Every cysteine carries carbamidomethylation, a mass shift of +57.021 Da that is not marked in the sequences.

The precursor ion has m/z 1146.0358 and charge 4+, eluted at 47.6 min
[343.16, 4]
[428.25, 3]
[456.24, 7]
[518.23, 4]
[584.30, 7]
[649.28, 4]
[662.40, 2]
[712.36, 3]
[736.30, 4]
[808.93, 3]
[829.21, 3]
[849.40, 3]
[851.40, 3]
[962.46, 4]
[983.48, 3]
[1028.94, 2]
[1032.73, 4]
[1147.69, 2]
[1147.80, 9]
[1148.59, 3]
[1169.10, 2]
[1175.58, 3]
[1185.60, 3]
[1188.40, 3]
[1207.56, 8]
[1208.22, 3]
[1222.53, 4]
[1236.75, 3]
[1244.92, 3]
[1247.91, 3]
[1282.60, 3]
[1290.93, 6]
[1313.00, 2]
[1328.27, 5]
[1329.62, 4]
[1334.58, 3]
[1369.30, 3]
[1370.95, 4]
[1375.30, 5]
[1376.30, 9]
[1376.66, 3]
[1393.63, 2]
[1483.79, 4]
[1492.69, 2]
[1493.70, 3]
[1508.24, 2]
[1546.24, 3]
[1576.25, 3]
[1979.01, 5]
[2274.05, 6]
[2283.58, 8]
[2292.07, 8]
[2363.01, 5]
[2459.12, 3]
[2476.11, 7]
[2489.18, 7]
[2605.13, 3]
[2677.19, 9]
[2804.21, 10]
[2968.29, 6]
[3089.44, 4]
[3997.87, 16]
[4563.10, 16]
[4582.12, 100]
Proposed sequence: not identified
Neutral mass: 4580.114 Da

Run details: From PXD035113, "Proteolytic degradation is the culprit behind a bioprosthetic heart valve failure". Source species: Homo sapiens. The protease here was trypsin. Spectrometer: maXis.